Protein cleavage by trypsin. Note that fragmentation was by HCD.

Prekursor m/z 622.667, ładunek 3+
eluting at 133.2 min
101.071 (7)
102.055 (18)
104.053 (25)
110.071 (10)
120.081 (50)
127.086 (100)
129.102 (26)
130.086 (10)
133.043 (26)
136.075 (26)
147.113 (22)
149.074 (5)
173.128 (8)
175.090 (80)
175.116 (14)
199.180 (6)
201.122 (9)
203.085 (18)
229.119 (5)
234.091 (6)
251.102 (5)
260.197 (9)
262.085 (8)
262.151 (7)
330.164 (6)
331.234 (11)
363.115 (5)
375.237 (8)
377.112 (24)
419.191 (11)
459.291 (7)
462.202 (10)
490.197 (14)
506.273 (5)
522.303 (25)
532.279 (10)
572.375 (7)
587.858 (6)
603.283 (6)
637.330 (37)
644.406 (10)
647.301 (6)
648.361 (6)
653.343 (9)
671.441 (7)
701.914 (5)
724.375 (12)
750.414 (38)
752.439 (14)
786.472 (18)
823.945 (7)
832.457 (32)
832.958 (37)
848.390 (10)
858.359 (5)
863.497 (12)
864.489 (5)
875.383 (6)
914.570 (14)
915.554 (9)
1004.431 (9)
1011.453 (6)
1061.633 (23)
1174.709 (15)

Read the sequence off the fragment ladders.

Neutral precursor mass: 1864.979 Da, from m/z 622.667 at charge 3+.

y ions read from the C-terminal end; the starting point is water plus a proton (19.018):
y1 147.113: +128.095 = K
y2 260.197: +113.084 = L/I
y3 331.234: +71.037 = A
y4 459.291: +128.057 = Q
y5 572.375: +113.084 = L/I
y6 671.441: +99.066 = V
y7 786.472: +115.031 = D
y8 914.570: +128.098 = K
y9 1061.633: +147.063 = F
y10 1174.709: +113.076 = L/I
Last y ion to whole peptide (MH+): 691.28 = residues left unassigned

b series, N-terminal residue first, counted from a proton (1.007):
b2 203.085: +202.078 = maybe A + M, or D + S, or T + T; order not shown
b3 363.115: +160.030 = C(+57.02)

b 363.115 plus y 1174.709 differs from the neutral mass plus two protons by 329.17 = residues left unassigned

So far the sequence reads [gap 202.078]C[Carbamidomethyl][gap 329.17]LFKDVLQALK, with masses in place of the unread parts. L = Leu or Ile.

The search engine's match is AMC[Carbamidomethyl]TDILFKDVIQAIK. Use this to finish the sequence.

- AM: calculated 202.078, observed 202.078
- TDI: calculated 329.159, observed 329.17
Whole peptide: calculated 1864.979 Da, measured 1864.979.

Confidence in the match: confident
Peak identities:
mz,ion
147.113,y1
260.197,y2
331.234,y3
459.291,y4
572.375,y5
671.441,y6
786.472,y7
914.570,y8
1061.633,y9
1174.709,y10
587.858,y10++
644.406,y11++
701.914,y12++
752.439,y13++
832.457,y14++
203.085,b2
363.115,b3
129.102,y1-H2O
130.086,y1-NH3
823.945,y14-NH3++
175.090,a2
201.122,internal DI-CO
229.119,internal DI
234.091,internal C[Carbamidomethyl]T-CO
262.085,internal C[Carbamidomethyl]T
330.164,internal TDI
377.112,internal C[Carbamidomethyl]TD
490.197,internal C[Carbamidomethyl]TDI
101.071,imm Q
104.053,imm M
120.081,imm F
133.043,imm C(cam)
832.958,y14++ M+1